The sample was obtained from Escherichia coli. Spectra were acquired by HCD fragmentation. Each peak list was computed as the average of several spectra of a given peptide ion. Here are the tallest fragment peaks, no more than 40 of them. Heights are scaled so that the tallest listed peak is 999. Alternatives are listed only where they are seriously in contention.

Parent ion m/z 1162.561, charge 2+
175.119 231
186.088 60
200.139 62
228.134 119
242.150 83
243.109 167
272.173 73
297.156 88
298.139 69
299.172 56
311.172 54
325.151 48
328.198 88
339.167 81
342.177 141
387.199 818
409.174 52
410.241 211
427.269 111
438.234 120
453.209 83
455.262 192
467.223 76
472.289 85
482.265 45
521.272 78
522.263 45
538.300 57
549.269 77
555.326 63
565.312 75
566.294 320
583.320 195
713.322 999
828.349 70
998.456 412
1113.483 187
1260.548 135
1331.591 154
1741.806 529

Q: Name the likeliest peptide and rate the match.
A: VGANLQPEALAFN(deam)GIDPNDPDR
Assignment confidence: confident, 99%
Runners-up: none found

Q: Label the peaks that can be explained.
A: 713.32 is y6 | 387.20 is y3 | 1741.81 is y16 | 998.46 is y9 | 566.29 is b6-NH3 | 175.12 is y1 | 583.32 is b6 | 455.26 is b5 | 1113.48 is y10 | 243.11 is internal GAN | 1331.59 is y12 | 342.18 is b4 | 1260.55 is y11 | 438.23 is b5-NH3 | 228.13 is b3 | 427.27 is a5 | 242.15 is internal LQ | 565.31 is b6-H2O | 828.35 is y7 | 298.14 is internal PEA | 555.33 is a6 | 200.14 is a3 | 186.09 is internal AN | 299.17 is internal ANL | 325.15 is b4-NH3 | 482.27 is internal PEALA